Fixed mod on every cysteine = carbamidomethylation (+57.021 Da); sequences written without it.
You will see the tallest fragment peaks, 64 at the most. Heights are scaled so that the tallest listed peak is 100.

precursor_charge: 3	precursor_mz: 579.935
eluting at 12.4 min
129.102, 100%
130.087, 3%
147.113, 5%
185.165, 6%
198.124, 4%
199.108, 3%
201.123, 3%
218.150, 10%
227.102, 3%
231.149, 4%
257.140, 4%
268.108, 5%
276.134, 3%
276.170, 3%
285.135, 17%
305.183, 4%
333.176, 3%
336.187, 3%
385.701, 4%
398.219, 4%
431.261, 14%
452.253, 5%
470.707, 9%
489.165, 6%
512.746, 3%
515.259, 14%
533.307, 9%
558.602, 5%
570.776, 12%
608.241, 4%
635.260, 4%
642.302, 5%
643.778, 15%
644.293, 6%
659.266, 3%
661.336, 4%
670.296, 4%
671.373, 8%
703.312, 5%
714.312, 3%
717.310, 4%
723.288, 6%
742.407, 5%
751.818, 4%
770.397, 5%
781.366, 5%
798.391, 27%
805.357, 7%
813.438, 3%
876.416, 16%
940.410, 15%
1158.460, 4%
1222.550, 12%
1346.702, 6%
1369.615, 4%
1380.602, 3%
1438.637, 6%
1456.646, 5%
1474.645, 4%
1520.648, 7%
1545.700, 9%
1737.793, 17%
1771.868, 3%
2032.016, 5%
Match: FQEQHPEM[+15.9949]DFSKAK
Estimated probability: 90%
Bonds covered: 5 of 13 | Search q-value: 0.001 | Organism: Sordaria macrospora | Order not fixed by the main ion series: F1-Q2, E3-H5, P6-D9, F10-K12
Peak identities: y1-H2O at 129.102; y1-NH3 at 130.087; y1 at 147.113; y2-NH3 at 201.123; y2 at 218.150; b2 at 276.134; parent-CH4SO+++ at 558.602; a5 at 642.302; b5 at 670.296; b12-H2O++ at 751.818; b9 at 1158.460; b12-CH4SO at 1456.646; b12 at 1520.648; parent at 1737.793

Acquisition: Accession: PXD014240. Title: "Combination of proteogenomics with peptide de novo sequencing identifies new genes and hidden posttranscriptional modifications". Taxon: Sordaria macrospora. The protein sample was treated with trypsin for digestion.